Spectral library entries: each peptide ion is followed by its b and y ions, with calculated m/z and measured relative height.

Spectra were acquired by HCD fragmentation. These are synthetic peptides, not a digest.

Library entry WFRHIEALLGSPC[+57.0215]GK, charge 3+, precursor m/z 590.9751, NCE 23
359.681:5 y7++
370.703:8 b5++
435.224:25 b6++
461.218:15 y4+
470.743:60 b7++
527.285:100 b8++
548.250:10 y5+
583.827:58 b9++
605.271:90 y6+
612.338:15 b10++
627.315:5 b4+
655.854:5 b11++
718.355:45 y7+
792.919:5 y14++
831.439:12 y8+
902.476:12 y9+
940.479:10 b7+
1031.519:5 y10+
1053.563:10 b8+

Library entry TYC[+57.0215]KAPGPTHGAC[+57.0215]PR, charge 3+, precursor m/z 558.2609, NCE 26
175.119:2 y1+
265.118:19 b2+
349.164:25 y6++
425.149:10 b3+
438.208:2 b8++
448.214:7 y8++
476.725:9 y9++
503.239:4 y4+
525.251:82 y10++
553.244:8 b4+
557.261:11 b10++
560.261:33 y5+
560.769:57 y11++
585.772:1 b11++
624.281:16 b5+
624.817:41 y12++
697.320:12 y6+
704.832:100 y13++
778.355:2 b7+
786.364:5 y14++
798.368:5 y7+
976.456:8 b9+
1049.495:8 y10+

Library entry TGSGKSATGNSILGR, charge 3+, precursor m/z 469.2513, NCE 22
159.076:28 b2+
175.119:2 y1+
229.658:5 y4++
232.140:22 y2+
246.108:5 b3+
273.174:5 y5++
330.195:5 y6++
345.224:100 y3+
345.674:4 b8++
374.185:1 b9++
409.230:3 y8++
431.207:14 b10++
458.309:37 y4+
474.723:26 b11++
531.265:4 b12++
545.341:37 y5+
552.312:1 y11++
580.823:15 y12++
589.294:9 b7+
616.318:8 b14++
624.339:65 y13++
652.849:37 y14++
659.383:8 y6+
690.342:8 b8+
716.405:10 y7+
747.363:12 b9+
817.453:3 y8+
861.406:8 b10+
948.438:14 b11+
975.522:3 y10+

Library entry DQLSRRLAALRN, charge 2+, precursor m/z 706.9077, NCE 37
133.061:9 y1+
244.093:17 b2+
357.177:2 b3+
402.246:1 y3+
473.283:2 y4+
485.307:3 y8++
506.288:2 b9++
544.320:3 y5+
585.365:1 y10++
600.310:5 b5+
640.881:100 b11++
649.394:46 y11++
657.404:6 y6+
813.505:2 y7+
1124.653:3 b10+

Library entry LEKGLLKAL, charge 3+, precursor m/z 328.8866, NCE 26
132.102:36 y1+
203.139:31 y2+
222.663:5 y4++
243.134:9 b2+
331.234:59 y3+
371.229:6 b3+
371.763:30 y7++
391.760:1 b7++
427.279:100 b8++
428.250:11 b4+
436.284:66 y8++
444.318:44 y4+
541.334:17 b5+
557.402:6 y5+
614.424:57 y6+
654.419:5 b6+

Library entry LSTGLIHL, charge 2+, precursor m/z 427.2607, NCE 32
132.102:7 y1+
201.123:20 b2+
269.161:100 y2+
359.193:6 b4+
382.245:21 y3+
495.329:6 y4+
552.350:18 y5+
653.398:18 y6+
722.420:5 b7+
740.430:27 y7+

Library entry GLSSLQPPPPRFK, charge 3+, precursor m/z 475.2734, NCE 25
147.113:1 y1+
171.113:32 b2+
258.145:5 b3+
322.698:4 y5++
371.224:10 y6++
419.750:100 y7++
458.261:1 b5+
483.780:4 y8++
540.322:4 y9++
547.335:7 y4+
583.838:11 y10++
586.320:2 b6+
627.354:92 y11++
644.388:18 y5+
741.441:23 y6+
838.493:84 y7+
966.552:1 y8+

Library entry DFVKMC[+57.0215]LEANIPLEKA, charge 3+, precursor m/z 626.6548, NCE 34
218.150:22 y2+
263.103:25 b2+
279.168:18 y5++
347.193:16 y3+
362.171:8 b3+
391.172:3 b6++
460.277:9 y4+
490.266:2 b4+
512.236:4 b8++
547.754:2 b9++
557.329:100 y5+
621.307:6 b5+
661.318:3 b11++
670.413:8 y6+
758.897:1 y13++
781.337:17 b6+
784.456:9 y7+
808.431:2 y14++
855.493:11 y8+
894.421:10 b7+
984.536:4 y9+
1023.464:7 b8+
1094.501:5 b9+
1208.544:8 b10+